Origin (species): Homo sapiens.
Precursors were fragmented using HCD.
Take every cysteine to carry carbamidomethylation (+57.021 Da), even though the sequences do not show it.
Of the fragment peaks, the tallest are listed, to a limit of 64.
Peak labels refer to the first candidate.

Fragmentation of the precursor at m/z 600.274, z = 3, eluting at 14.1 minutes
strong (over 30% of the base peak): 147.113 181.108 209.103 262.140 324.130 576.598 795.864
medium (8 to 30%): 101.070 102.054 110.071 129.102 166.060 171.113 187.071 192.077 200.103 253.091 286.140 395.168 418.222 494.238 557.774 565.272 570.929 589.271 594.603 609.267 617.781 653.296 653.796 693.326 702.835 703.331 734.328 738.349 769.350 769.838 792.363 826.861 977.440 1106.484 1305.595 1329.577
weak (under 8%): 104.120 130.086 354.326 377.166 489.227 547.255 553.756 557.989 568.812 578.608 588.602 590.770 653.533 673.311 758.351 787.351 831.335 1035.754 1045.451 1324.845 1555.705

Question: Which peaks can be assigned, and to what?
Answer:
* 101.070 = imm Q
* 102.054 = imm E
* 110.071 = imm H
* 129.102 = y1-H2O
* 130.086 = y1-NH3
* 147.113 = y1
* 171.113 = internal-AV
* 181.108 = a2
* 187.071 = internal-DA
* 200.103 = internal-AQ
* 209.103 = b2
* 253.091 = internal-HD
* 262.140 = y2
* 286.140 = internal-DAV
* 324.130 = b3
* 377.166 = y3
* 395.168 = b4
* 489.227 = y8++
* 494.238 = b5
* 547.255 = b6-H2O
* 553.756 = y9++
* 565.272 = b6
* 576.598 = y15+++
* 594.603 = prec-NH3+++
* 609.267 = y10-NH3++
* 617.781 = y10++
* 653.296 = y11++
* 653.796 = b12-NH3++
* 693.326 = b7
* 702.835 = y12++
* 703.331 = b13-NH3++
* 738.349 = y13++
* 769.350 = b14++
* 787.351 = y14-NH3++
* 792.363 = y6
* 795.864 = y14++
* 826.861 = b15++
* 977.440 = y8
* 1106.484 = y9
* 1305.595 = y11

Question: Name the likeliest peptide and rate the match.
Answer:
  AHDAVAQEGQCRVDDK | confident